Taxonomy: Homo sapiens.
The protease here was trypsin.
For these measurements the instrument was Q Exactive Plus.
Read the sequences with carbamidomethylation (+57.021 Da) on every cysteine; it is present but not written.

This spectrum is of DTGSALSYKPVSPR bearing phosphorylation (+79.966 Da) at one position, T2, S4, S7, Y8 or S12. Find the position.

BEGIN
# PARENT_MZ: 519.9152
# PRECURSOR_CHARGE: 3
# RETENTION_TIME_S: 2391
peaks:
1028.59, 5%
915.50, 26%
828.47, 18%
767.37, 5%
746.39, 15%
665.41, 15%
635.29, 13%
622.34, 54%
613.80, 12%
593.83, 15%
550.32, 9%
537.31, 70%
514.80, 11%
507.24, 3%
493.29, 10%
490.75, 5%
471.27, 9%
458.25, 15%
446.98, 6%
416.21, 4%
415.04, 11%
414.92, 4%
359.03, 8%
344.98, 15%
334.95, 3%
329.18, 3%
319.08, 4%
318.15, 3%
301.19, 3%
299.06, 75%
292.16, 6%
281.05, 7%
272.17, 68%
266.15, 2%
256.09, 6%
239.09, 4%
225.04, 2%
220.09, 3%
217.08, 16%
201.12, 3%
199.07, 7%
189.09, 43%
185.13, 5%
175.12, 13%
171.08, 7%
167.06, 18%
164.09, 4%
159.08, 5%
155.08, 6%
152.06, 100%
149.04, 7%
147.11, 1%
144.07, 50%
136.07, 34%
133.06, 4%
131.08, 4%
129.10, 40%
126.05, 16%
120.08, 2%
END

A fit to y5^2 at 318.15 and y5 at 635.29 is obtained with S12 and not with Y8. When tested against y5^2 at 318.15 and y5 at 635.29, the placement at S12 holds and the placement at S7 does not. S12 accounts for y5^2 at 318.15, y8^2 at 507.24 and y5 at 635.29, which S4 cannot do. It is on S12, making the peptide DTGSALSYKPVS(ph)PR.

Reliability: near certain, 99%
Assignments: y1 = 175.12; y2 = 272.17; y5 = 635.29; y5^2 = 318.15; y8^2 = 507.24; b2 = 217.08; y5-H3PO4 = 537.31; y6-H3PO4 = 665.41; y7-H3PO4 = 828.47; y8-H3PO4 = 915.50; y8-H3PO4^2 = 458.25; y9-H3PO4 = 1028.59; y9-H3PO4^2 = 514.80; y10-H3PO4^2 = 550.32; y11-H3PO4^2 = 593.83; y12-H3PO4^2 = 622.34; b2-H2O = 199.07; b3-H2O = 256.09; a2 = 189.09; int. AL = 185.13; int. LS = 201.12; int. YK = 292.16; int. GSAL = 329.18